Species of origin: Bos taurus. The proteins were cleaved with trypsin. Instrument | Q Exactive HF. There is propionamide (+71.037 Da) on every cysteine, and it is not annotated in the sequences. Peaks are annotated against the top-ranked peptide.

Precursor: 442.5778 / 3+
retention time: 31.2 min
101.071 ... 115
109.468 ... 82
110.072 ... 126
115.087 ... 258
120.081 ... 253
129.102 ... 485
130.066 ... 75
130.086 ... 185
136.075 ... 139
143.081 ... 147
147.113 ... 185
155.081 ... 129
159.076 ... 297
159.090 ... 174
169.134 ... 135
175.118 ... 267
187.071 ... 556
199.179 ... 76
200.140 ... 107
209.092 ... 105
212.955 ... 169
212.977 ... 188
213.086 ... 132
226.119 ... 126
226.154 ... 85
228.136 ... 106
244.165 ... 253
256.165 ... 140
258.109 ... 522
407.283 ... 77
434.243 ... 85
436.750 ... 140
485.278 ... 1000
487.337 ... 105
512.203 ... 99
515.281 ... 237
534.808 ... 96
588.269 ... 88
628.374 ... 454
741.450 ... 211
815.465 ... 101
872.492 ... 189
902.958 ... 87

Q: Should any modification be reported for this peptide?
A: No, none.

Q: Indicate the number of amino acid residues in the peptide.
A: The peptide has 13 residues.

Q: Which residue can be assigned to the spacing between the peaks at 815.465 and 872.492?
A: The residue mass of glycine (G) is 57.021, which matches the gap of 57.027.

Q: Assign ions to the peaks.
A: 485.278: y9++ | 187.071: b2+ | 258.109: b3+ | 159.076: a2+ | 175.118: y1+ | 872.492: y8+ | 436.750: y8++ | 226.119: PGA internal | 101.071: imm(Q) | 200.140: y3-NH3++ | 487.337: y4+ | 815.465: y7+ | 534.808: y10++

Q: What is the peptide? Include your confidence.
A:
1. DAAVPGAQEALKR - 99%

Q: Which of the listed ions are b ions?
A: b2 and b3.

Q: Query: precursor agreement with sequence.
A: Calculated m/z: 442.5772; error: +1.2 ppm.